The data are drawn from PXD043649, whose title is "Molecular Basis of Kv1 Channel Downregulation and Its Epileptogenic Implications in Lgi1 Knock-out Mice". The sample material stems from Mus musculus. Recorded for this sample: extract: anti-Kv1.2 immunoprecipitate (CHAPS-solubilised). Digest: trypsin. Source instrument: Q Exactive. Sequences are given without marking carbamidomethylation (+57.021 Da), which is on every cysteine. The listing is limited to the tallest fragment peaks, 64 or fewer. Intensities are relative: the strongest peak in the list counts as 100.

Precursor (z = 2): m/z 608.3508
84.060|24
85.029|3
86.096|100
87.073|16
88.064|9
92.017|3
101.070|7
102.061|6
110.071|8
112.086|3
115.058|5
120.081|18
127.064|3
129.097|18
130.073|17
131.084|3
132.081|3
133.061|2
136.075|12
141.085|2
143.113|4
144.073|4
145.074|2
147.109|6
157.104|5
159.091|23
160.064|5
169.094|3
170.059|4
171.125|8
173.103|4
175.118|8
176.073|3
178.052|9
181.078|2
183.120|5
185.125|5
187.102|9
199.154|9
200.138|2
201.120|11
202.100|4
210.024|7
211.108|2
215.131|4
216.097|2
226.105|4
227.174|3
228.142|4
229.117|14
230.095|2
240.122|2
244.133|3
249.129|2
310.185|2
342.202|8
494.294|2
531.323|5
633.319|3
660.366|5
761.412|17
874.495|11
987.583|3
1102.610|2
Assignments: {"y4": 531.323, "y5 +E": 660.366, "y6 +T": 761.412, "y7 +L": 874.495, "y8 +I": 987.583, "y8^2+": 494.294, "y9 +D": 1102.610, "b2 +ID": 229.117, "b3 +I": 342.202, "b2-18": 211.108, "a2": 201.120, "imm(L/I)": 86.096, "imm(R-17)": 112.086}
Shortlist:
* IDILTELRDK	0.99
Modifications: none
Monoisotopic mass: 1214.6871 Da
Mass error: -0.0 ppm
Explained intensity: 36%
Bonds covered: 6 of 9
From protein: Kinesin-like protein KIF2A (Kif2a, P28740)